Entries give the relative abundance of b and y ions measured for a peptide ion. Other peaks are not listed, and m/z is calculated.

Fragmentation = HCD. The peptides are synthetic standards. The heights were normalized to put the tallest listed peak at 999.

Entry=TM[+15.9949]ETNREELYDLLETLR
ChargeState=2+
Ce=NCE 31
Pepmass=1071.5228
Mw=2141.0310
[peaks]
175.119 = 410 [y1]
249.090 = 60 [b2]
288.203 = 70 [y2]
378.133 = 40 [b3]
389.251 = 300 [y3]
479.181 = 10 [b4]
518.293 = 90 [y4]
560.751 = 20 [b9(2+)]
631.377 = 80 [y5]
642.282 = 10 [b10(2+)]
699.796 = 110 [b11(2+)]
744.461 = 999 [y6]
749.325 = 20 [b6]
756.338 = 30 [b12(2+)]
775.415 = 60 [y12(2+)]
832.436 = 90 [y13(2+)]
859.488 = 100 [y7]
878.367 = 30 [b7]
882.960 = 250 [y14(2+)]
947.481 = 70 [y15(2+)]
1007.410 = 40 [b8]
1020.999 = 10 [y16(2+)]
1022.552 = 170 [y8]
1120.494 = 20 [b9]
1135.636 = 170 [y9]
1264.678 = 100 [y10]
1283.557 = 20 [b10]
1393.721 = 110 [y11]
1398.584 = 170 [b11]
1511.668 = 20 [b12]
1624.752 = 20 [b13]
1753.795 = 20 [b14]
//

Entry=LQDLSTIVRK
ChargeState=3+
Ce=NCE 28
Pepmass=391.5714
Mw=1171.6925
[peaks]
147.113 = 256 [y1]
201.645 = 23 [y3(2+)]
242.150 = 256 [b2]
258.187 = 81 [y4(2+)]
303.214 = 209 [y2]
308.711 = 105 [y5(2+)]
352.227 = 302 [y6(2+)]
357.177 = 337 [b3]
402.282 = 895 [y3]
408.769 = 151 [y7(2+)]
466.282 = 372 [y8(2+)]
513.801 = 35 [b9(2+)]
515.366 = 685 [y4]
530.311 = 163 [y9(2+)]
616.414 = 697 [y5]
658.341 = 12 [b6]
703.446 = 999 [y6]
816.530 = 163 [y7]
931.557 = 70 [y8]
//

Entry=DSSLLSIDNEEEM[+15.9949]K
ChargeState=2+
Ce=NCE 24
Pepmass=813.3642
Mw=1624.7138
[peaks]
147.113 = 50 [y1]
203.066 = 20 [b2]
290.098 = 140 [b3]
294.148 = 70 [y2]
403.182 = 320 [b4]
423.191 = 50 [y3]
516.266 = 220 [b5]
552.233 = 70 [y4]
603.298 = 80 [b6]
612.277 = 60 [y10(2+)]
668.819 = 40 [y11(2+)]
681.276 = 40 [y5]
712.335 = 30 [y12(2+)]
716.383 = 20 [b7]
795.319 = 90 [y6]
910.346 = 440 [y7]
1023.430 = 300 [y8]
1074.495 = 20 [b10]
1110.462 = 999 [y9]
1203.538 = 10 [b11]
1223.546 = 400 [y10]
1336.630 = 30 [y11]
//

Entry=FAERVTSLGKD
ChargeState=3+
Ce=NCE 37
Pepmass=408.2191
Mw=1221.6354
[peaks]
134.045 = 351 [y1]
216.626 = 21 [y4(2+)]
219.113 = 319 [b2]
252.632 = 117 [b4(2+)]
262.140 = 999 [y2]
319.161 = 967 [y3]
348.155 = 32 [b3]
432.245 = 191 [y4]
438.251 = 42 [y8(2+)]
502.772 = 96 [y9(2+)]
504.257 = 319 [b4]
519.277 = 159 [y5]
538.291 = 223 [y10(2+)]
545.306 = 128 [b10(2+)]
603.325 = 64 [b5]
620.325 = 74 [y6]
704.373 = 53 [b6]
719.393 = 42 [y7]
791.405 = 106 [b7]
961.510 = 21 [b9]
//